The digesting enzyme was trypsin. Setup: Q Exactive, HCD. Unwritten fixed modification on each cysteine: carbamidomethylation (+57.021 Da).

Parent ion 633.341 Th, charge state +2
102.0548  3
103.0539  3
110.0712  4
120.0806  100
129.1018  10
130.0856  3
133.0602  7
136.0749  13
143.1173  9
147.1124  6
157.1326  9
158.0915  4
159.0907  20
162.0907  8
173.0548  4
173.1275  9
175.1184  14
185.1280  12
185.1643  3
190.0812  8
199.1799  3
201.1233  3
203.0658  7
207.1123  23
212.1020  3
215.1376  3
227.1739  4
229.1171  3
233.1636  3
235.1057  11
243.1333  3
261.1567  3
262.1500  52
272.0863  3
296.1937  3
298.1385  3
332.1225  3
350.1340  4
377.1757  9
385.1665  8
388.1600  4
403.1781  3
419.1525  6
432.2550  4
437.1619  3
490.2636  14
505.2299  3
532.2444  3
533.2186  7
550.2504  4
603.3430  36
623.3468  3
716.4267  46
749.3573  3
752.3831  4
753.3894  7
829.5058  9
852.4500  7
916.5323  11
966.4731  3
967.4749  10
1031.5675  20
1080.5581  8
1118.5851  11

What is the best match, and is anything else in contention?
FSDSLILLDSR, 99%

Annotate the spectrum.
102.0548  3 ?
103.0539  3 ?
110.0712  4 ?
120.0806  100 F immonium
129.1018  10 ?
130.0856  3 ?
133.0602  7 ?
136.0749  13 ?
143.1173  9 ?
147.1124  6 ?
157.1326  9 ?
158.0915  4 y1-NH3
159.0907  20 ?
162.0907  8 ?
173.0548  4 ?
173.1275  9 int SL-CO
175.1184  14 y1
185.1280  12 ?
185.1643  3 ?
190.0812  8 ?
199.1799  3 int LI-CO
201.1233  3 int SL
203.0658  7 int SD
207.1123  23 a2
212.1020  3 ?
215.1376  3 ?
227.1739  4 int LI
229.1171  3 int LD
233.1636  3 ?
235.1057  11 b2
243.1333  3 ?
261.1567  3 ?
262.1500  52 y2
272.0863  3 ?
296.1937  3 ?
298.1385  3 ?
332.1225  3 b3-H2O
350.1340  4 b3
377.1757  9 y3
385.1665  8 ?
388.1600  4 ?
403.1781  3 int SDSL
419.1525  6 b4-H2O
432.2550  4 ?
437.1619  3 b4
490.2636  14 y4
505.2299  3 ?
532.2444  3 b5-H2O
533.2186  7 ?
550.2504  4 b5
603.3430  36 y5
623.3468  3 ?
716.4267  46 y6
749.3573  3 ?
752.3831  4 ?
753.3894  7 ?
829.5058  9 y7
852.4500  7 ?
916.5323  11 y8
966.4731  3 ?
967.4749  10 ?
1031.5675  20 y9
1080.5581  8 ?
1118.5851  11 y10

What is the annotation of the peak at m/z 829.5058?
Peak at m/z 829.5058, assigned y7: the last 7 residues (LILLDSR), charge 1+.

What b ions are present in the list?
b2, b3, b4 and b5.

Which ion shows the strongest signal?
m/z 120.0806 is assigned as F immonium, that is, the immonium ion of phenylalanine.

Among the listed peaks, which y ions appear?
y1, y2, y3, y4, y5, y6, y7, y8, y9 and y10.